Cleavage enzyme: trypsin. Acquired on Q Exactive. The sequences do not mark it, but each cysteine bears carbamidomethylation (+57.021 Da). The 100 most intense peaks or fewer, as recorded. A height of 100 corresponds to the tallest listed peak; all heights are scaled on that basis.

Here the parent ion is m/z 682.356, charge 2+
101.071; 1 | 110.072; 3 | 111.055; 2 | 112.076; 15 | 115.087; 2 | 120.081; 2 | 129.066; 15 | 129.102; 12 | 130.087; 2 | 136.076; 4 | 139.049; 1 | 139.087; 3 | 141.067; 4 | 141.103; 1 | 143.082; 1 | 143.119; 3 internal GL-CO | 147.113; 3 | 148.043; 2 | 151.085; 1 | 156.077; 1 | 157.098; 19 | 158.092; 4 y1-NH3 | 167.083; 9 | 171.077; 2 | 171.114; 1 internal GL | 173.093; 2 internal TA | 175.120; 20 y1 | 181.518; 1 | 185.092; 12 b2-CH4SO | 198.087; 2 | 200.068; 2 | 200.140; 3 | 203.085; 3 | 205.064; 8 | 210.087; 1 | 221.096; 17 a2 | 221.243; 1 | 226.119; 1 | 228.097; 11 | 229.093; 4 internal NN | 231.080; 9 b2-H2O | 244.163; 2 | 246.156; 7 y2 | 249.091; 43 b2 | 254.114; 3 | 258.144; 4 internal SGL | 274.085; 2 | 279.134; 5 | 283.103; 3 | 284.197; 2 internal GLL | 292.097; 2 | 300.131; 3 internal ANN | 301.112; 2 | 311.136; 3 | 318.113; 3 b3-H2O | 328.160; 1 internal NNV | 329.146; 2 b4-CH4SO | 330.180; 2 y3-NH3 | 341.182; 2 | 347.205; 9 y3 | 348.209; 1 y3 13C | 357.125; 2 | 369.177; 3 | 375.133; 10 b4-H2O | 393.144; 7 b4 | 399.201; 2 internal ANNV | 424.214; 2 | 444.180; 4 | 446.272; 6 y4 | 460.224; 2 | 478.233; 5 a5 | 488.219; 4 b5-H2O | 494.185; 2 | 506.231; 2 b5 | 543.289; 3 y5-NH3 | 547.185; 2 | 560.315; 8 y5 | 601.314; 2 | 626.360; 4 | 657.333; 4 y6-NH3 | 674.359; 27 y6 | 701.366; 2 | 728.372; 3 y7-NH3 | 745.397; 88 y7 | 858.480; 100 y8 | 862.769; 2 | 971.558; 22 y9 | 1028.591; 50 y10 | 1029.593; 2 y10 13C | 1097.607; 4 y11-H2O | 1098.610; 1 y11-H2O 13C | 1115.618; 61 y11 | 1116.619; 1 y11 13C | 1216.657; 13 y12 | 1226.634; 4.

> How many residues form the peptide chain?
13 amino acid residues.

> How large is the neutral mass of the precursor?
It is 1362.697 Da, since (m/z − 1.00728) × 2 gives that value.

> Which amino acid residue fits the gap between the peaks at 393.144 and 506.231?
The gap is 113.087, which matches leucine or isoleucine (L/I), residue mass 113.084.

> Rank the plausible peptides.
M[Oxidation]TSGLLANNVTAR (prob. 0.99)

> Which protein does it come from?
Outer membrane protein beta-barrel domain-containing protein (HMPREF9195_01888, A0AA87NTM2, Treponema medium), residues 226 to 238.

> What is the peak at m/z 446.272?
m/z 446.272 is y4: the last 4 residues (VTAR), charge 1+.

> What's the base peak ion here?
Assignment for m/z 858.480: y8, i.e. the last 8 residues (LANNVTAR), charge 1+.